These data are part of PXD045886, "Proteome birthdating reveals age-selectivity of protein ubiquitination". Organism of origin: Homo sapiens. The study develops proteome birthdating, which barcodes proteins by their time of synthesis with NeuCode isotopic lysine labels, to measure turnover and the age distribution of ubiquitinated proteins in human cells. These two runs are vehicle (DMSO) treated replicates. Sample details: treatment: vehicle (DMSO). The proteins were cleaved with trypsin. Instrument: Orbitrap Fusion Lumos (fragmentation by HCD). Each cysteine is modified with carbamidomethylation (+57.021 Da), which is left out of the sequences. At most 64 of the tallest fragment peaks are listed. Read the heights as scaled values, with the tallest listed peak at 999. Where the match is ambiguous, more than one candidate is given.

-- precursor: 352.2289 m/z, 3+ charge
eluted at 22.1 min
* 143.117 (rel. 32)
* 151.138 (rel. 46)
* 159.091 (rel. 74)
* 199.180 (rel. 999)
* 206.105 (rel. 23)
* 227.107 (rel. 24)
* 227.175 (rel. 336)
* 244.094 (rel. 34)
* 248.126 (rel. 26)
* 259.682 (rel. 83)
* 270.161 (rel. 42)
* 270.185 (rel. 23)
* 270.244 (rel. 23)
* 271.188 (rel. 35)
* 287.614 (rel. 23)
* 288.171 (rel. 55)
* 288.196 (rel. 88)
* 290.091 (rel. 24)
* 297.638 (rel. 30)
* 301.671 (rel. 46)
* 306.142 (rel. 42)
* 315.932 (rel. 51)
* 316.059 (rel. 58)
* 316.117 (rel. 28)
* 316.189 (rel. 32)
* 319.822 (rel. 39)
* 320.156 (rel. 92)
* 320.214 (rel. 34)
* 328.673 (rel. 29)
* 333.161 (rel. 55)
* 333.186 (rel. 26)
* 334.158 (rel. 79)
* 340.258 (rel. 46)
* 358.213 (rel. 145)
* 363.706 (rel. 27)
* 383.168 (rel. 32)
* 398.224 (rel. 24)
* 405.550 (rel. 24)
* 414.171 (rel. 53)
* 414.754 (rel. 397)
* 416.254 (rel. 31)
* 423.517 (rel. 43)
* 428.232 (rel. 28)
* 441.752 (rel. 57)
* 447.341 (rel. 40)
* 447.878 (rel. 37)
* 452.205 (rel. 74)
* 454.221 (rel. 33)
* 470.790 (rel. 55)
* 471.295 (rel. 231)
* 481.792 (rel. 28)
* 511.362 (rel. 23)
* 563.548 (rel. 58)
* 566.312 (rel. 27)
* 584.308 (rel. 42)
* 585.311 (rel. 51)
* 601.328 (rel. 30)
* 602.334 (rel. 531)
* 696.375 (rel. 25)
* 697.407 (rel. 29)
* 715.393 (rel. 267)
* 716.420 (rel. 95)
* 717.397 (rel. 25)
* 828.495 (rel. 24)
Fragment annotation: 151.138 y1, 288.196 y2, 416.254 y3, 602.334 y4, 301.671 y4(2+), 358.213 y5(2+), 828.495 y6, 414.754 y6(2+), 471.295 y7(2+), 227.175 b2, 340.258 b3, 270.185 y2-H2O, 585.311 y4-NH3, 199.180 a2, 452.205 int. WQH, 159.091 immonium W
Candidate: LLLIWQHK[Label:2H(4)] - secure, 99%
Modified residues: a SILAC label on K8; Elemental formula: C52H79[2H]4N13O10; Theoretical neutral mass: 1053.6637 Da; Intensity explained: 60%; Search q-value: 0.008; Protein match: E3 ubiquitin-protein ligase UBR4 (UBR4, Q5T4S7); Location: 760-767; Measured neutral mass: 1053.665 Da; Order not fixed by the main ion series: none